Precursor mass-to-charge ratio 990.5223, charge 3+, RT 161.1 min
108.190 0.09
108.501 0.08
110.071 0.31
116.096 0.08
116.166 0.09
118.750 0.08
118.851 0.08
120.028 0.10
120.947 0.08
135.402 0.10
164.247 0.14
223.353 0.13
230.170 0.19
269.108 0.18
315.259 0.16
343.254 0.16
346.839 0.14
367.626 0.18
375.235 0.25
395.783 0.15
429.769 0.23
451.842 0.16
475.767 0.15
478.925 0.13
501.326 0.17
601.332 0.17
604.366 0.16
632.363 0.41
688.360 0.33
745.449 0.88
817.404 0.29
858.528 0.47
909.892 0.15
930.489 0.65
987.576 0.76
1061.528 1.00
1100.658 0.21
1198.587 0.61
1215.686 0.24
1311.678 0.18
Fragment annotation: y3+ +SLR at 375.235, y5+ +PE at 601.332, y6+ +S at 688.360, y7+ +E at 817.404, y8+ +L at 930.489, y9+ +M at 1061.528, y10+ +H at 1198.587, y11+ +L at 1311.678, b1+ +[TMT6plex]-I at 343.254, b3+ +TG at 501.326, b4+ +M at 632.363, b5+ +L at 745.449, b6+ +L at 858.528, b7+ +E at 987.576, b8+ +I at 1100.658, b9+ +D at 1215.686, a1+ at 315.259, a4+ at 604.366, int. HM at 269.108, imm. H at 110.071, whole tag at 230.170
Assignment: [TMT6plex]-ITGMLLEIDNSELLHMLESPESLR
Match probability: 0.99
Theoretical neutral mass: 2968.5452 Da
Error: -0.1 ppm
Intensity explained: 77%
Backbone bonds with an ion: 16 of 23
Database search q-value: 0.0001

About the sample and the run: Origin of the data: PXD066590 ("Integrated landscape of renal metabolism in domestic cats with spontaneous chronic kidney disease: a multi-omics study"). The material is from Felis catus. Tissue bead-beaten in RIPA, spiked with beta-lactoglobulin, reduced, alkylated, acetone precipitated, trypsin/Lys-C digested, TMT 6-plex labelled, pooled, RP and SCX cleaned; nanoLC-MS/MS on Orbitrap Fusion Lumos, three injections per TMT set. Sample details: material: kidney medulla. Protein cleavage by trypsin. The experiment used Orbitrap Fusion Lumos as its mass spectrometer.